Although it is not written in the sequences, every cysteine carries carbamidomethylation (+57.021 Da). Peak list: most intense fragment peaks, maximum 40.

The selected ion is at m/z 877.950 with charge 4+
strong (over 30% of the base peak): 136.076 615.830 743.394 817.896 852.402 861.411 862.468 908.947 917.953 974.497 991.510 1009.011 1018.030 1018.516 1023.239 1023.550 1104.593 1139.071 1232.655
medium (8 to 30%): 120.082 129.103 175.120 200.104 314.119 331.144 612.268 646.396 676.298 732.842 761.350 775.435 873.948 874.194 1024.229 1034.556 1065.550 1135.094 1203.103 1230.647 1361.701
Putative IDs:
  [-17.0265]-QMAQPFHREDQLGLSLLSLEQLESEETLKR (99%)
Modified residues: cyclisation to pyroglutamate on the N-terminus
Chemical formula: C152H246N42O51S
Monoisotopic mass: 3507.7668 Da
Bonds covered: 17 of 29
Protein's organism: Homo sapiens
Order not fixed by the main ion series: Q1-A3, Q4-D10, S18-L19, E26-K29
Peak identities:
120.082 → imm. F
175.120 → y1
200.104 → int. AQ
314.119 → b3
331.144 → int. MAQ
612.268 → b10²⁺
646.396 → y5
676.298 → b11²⁺
732.842 → b12²⁺
761.350 → b13²⁺
775.435 → y6
817.896 → b14²⁺
852.402 → b15-H2O²⁺
861.411 → b15²⁺
862.468 → y7
908.947 → b16-H2O²⁺
917.953 → b16²⁺
974.497 → b17²⁺
991.510 → y8
1009.011 → b18-H2O²⁺
1065.550 → b19-H2O²⁺
1104.593 → y9
1139.071 → b20²⁺
1203.103 → b21²⁺
1232.655 → y10
1361.701 → y11

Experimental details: Sample source (organism): Homo sapiens. Protease for the digest: trypsin. The method of fragmentation was HCD.